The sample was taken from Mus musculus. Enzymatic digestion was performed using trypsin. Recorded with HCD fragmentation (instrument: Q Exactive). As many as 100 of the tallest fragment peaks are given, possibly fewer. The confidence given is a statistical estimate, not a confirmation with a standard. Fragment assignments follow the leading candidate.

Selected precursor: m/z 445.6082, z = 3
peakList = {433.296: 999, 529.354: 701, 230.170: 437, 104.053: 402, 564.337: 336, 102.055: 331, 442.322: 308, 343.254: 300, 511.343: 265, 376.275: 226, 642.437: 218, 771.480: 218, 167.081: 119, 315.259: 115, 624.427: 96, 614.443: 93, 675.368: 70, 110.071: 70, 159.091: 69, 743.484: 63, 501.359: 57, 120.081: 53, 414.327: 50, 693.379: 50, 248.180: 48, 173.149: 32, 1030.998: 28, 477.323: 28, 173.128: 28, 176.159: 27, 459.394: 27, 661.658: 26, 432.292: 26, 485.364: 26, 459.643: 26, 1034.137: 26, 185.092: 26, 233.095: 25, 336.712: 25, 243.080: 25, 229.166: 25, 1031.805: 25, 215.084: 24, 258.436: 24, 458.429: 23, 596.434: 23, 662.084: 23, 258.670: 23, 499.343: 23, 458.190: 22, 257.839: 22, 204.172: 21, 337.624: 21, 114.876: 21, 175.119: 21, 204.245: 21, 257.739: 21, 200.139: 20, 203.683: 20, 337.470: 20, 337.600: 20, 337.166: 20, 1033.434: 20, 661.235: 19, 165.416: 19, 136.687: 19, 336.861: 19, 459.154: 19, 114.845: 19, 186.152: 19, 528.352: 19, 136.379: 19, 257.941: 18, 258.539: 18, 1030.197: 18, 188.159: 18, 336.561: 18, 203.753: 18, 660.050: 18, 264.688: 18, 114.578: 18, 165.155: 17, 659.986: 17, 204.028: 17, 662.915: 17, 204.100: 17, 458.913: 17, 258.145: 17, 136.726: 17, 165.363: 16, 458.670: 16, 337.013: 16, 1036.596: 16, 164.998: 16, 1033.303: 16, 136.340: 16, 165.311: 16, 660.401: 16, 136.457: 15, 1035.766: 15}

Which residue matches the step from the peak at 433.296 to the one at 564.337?
The match is methionine (M): gap 131.041, residue mass 131.040.

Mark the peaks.
y1 at 376.275 | y2 at 433.296 | y3 at 564.337 | y4 at 693.379 | b1 at 343.254 | b2 at 442.322 | b3 at 529.354 | b4 at 642.437 | b5 at 771.480 | y4-H2O at 675.368 | b3-H2O at 511.343 | b4-H2O at 624.427 | a1 at 315.259 | a2 at 414.327 | a3 at 501.359 | a4 at 614.443 | a5 at 743.484 | Imm-E at 102.055 | Imm-M at 104.053 | tag ion at 230.170

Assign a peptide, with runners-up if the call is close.
(tmt)-LVSLEMGK(tmt)
Probability: 0.99

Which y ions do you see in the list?
y1, y2, y3 and y4.

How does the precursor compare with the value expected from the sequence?
The theoretical m/z is 445.6088, which gives an error of -1.3 ppm.

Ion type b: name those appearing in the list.
b1, b2, b3, b4 and b5.